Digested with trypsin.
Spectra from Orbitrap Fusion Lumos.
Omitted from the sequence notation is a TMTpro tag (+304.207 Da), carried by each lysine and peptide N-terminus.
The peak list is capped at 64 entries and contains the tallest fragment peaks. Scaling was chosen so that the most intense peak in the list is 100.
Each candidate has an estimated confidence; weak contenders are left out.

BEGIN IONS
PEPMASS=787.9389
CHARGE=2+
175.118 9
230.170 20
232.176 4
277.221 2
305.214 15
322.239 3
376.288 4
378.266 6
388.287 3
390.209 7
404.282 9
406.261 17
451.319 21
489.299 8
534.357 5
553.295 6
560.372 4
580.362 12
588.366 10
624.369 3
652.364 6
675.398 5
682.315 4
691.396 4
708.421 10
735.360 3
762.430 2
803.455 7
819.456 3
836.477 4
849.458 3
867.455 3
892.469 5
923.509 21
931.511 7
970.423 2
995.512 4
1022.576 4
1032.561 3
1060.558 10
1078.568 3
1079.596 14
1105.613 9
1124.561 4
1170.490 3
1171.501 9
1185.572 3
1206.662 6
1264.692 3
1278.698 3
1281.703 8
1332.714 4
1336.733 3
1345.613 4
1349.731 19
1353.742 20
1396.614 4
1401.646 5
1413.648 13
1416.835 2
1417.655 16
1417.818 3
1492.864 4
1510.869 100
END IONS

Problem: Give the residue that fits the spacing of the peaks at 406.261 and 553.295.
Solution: The gap comes to 147.034. The residue that fits is methionine (M) with oxidation, residue mass 147.035.

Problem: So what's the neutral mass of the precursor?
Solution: 1573.863 Da = 2 × (m/z − 1.00728).

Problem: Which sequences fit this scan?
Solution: TM[Oxidation]VSQQEK
P(correct): 0.99

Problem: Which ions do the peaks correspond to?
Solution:
ion	m/z
y1	451.319
y5	923.509
b1	406.261
intact tag	305.214
y2	580.362
b3-CH4SO	588.366
y3	708.421
b7-CH4SO	1060.558
y7-CH4SO	1105.613
b2-CH4SO	489.299
b6-CH4SO	931.511
b5-CH4SO	803.455
b2	553.295
a1	378.266
b3	652.364
b4-CH4SO	675.398
y4	836.477
y6	1022.576
b7	1124.561
b6	995.512
y3-NH3	691.396
b5	867.455
a3	624.369
y4-NH3	819.456